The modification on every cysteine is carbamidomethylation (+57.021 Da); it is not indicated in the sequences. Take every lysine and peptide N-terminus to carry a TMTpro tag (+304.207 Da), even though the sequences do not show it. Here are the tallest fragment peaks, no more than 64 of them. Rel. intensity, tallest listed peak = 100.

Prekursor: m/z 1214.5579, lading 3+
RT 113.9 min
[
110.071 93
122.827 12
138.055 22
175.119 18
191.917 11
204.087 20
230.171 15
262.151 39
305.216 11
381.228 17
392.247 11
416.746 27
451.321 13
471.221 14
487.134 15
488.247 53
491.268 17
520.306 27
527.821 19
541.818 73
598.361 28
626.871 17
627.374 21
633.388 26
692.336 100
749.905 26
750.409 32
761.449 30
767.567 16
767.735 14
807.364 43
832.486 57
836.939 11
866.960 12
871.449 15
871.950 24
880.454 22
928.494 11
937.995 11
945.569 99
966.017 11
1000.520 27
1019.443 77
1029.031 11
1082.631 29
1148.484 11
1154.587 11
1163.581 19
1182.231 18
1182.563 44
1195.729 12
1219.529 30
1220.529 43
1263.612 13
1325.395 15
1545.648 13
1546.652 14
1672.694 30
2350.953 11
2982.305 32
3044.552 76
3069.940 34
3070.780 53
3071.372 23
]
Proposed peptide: SQLQALHIGMDSSSIGS(ph)GPGDAEPDDGFPESR (prob. 65%); or SQLQALHIGMDSSS(ph)IGSGPGDAEPDDGFPESR (prob. 30%)
Same sequence; the site is what is uncertain.
Protein: Rho-associated protein kinase 2 (Rock2, P70336)
Position in protein: 1121-1152
Taxon: Mus musculus
Observed mass: 3640.652 Da
Annotated peaks for the first candidate: 110.071 (immonium H), 175.119 (y1), 262.151 (y2), 305.216 (tag ion), 392.247 (b1), 471.221 (y4-NH3), 488.247 (y4), 520.306 (b2), 541.818 (b7²⁺), 598.361 (b8²⁺), 626.871 (b9²⁺), 627.374 (b9²⁺+i), 633.388 (b3), 692.336 (y6), 749.905 (b11²⁺), 750.409 (b11²⁺+i), 761.449 (b4), 807.364 (y7), 832.486 (b5), 836.939 (b13²⁺), 871.449 (b14-H2O²⁺), 871.950 (b14-H2O²⁺+i), 880.454 (b14²⁺), 945.569 (b6), 1019.443 (y9), 1082.631 (b7), 1148.484 (y10), 1219.529 (y11), 1220.529 (y11+i), 1545.648 (y15), 1546.652 (y15+i)

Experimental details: Sampled organism(s): Mus musculus. Cleaved with trypsin. The peptide ions were fragmented by HCD; the mass spectrometer was Orbitrap Fusion.